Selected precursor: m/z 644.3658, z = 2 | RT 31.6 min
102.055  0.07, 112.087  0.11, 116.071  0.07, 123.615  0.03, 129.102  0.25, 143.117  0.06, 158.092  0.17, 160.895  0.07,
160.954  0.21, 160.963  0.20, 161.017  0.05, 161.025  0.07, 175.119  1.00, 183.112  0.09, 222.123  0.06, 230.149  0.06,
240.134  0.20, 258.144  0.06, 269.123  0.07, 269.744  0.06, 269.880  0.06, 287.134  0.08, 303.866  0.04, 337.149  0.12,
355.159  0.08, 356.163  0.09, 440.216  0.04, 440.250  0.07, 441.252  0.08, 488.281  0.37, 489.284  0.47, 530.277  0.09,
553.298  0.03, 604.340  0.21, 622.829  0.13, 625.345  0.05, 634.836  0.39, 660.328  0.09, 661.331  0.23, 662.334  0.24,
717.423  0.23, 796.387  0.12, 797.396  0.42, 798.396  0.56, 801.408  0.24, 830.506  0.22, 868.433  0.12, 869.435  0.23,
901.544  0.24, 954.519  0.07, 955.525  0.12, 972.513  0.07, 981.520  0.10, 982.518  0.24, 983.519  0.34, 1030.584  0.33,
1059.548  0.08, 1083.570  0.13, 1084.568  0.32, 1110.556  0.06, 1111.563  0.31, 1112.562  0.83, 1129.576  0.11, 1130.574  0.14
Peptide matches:
1. EKEALISQLTR 0.99
Modifications: none
Elemental formula: C55H98N16O19
Explained intensity: 26%
Peptide ends: one end was not made by the enzyme
Order not fixed by the main ion series: E1-K2, S7-T10
What each peak is: a1 = 102.06 | imm R-NH3 = 112.09 | y1-NH3 = 158.09 | y1 = 175.12 | a2 = 230.15 | b2-H2O = 240.13 | b2 = 258.14 | b4-H2O = 440.22 | b5-H2O = 553.30 | y5 = 604.34 | y6 = 717.42 | y7 = 830.51 | y8 = 901.54 | y9 = 1030.58

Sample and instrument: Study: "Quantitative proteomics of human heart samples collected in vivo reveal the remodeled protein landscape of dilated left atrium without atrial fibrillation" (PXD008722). The biological source of the sample is Homo sapiens. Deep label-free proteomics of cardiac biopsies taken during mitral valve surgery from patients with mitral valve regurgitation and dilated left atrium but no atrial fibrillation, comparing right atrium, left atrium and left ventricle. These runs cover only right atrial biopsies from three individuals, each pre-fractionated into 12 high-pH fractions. Experimental condition: material: right atrium biopsy; clinical group: mitral valve regurgitation; fraction: 12. Proteins were subjected to digestion with trypsin. Fragmentation by HCD; spectra measured on Q Exactive.